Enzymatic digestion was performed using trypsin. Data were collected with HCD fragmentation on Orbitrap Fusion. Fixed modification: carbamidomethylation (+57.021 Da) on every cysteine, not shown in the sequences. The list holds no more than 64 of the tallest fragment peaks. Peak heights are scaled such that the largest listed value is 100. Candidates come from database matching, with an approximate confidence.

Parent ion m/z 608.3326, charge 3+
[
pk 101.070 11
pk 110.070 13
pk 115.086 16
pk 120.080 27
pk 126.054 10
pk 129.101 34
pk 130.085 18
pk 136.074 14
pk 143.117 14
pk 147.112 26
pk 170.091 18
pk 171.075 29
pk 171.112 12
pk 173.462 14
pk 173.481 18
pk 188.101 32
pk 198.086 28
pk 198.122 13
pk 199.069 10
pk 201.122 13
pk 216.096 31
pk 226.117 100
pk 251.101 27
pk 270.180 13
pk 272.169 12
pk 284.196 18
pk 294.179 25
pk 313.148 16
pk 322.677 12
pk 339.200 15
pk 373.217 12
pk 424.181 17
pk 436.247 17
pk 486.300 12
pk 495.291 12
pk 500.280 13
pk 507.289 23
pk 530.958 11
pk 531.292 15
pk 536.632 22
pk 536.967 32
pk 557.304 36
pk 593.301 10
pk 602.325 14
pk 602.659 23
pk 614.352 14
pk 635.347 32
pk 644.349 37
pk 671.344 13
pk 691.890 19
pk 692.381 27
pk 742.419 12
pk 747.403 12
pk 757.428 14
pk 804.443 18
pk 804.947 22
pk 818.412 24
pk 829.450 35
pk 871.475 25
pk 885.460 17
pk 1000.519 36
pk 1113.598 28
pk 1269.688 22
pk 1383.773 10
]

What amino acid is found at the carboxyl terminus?
The residue is lysine (K).

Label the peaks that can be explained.
101.070 a1
110.070 H immonium
120.080 F immonium
129.101 y1-H2O
130.085 y1-NH3
143.117 internal IG-CO
147.112 y1
171.112 internal IG
188.101 a2
198.086 b2-H2O
198.122 internal PQ-CO
199.069 b2-NH3
216.096 b2
226.117 internal PQ
270.180 internal IGV
294.179 y2
313.148 b3
322.677 y6^2+
339.200 internal PQI
424.181 b4-NH3
495.291 internal PQIGV
507.289 y5
536.632 y15^3+
536.967 y15^3+ M+1
557.304 y10^2+
593.301 b6-H2O
602.325 p-H2O^3+
602.659 p-H2O^3+ M+1
635.347 y12^2+
644.349 y6
691.890 y13^2+
747.403 y14-NH3^2+
757.428 y7
804.443 y15^2+
804.947 y15^2+ M+1
871.475 y8
1000.519 y9
1113.598 y10
1269.688 y12

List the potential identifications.
QSPQIGVIENLHAAAFK
Confidence: very strong, 99%